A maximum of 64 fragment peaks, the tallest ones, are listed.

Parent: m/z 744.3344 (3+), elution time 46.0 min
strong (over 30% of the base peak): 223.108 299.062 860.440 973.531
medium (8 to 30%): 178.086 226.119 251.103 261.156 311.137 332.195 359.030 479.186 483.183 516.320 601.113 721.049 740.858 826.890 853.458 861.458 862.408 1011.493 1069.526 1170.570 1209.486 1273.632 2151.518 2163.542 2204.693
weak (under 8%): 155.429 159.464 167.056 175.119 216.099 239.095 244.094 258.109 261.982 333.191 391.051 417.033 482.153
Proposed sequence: SYEQAGDYFTTDHAEALANK
Posterior probability: 0.99
Modifications: none | Formula: C97H139N25O36 | Precursor error: -0.0 ppm | Intensity explained: 40% | Bond coverage: 10 of 19 | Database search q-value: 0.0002 | Residues whose order the peaks leave open: S1-Y2, E3-Q4, G6-D7, Y8-F9, T11-D12, H13-E15, A16-L17, N19-K20
Interpreted peaks: [(261.156, "y2"), (332.195, "y3"), (516.320, "y5"), (853.458, "y8"), (1069.526, "y10"), (1170.570, "y11"), (740.858, "y13^2"), (826.890, "y15^2"), (862.408, "y16^2"), (251.103, "b2"), (223.108, "a2"), (244.094, "AGD internal")]

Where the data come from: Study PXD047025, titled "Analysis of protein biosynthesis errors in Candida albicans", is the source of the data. The sample under study is from Candida albicans. Conditions of this sample: strain: T0; genotype: wild type; material: cells; medium: YPD; time: exponential phase (OD 1.0-1.5). The peptides result from digestion with trypsin. The measurements were made on Q Exactive.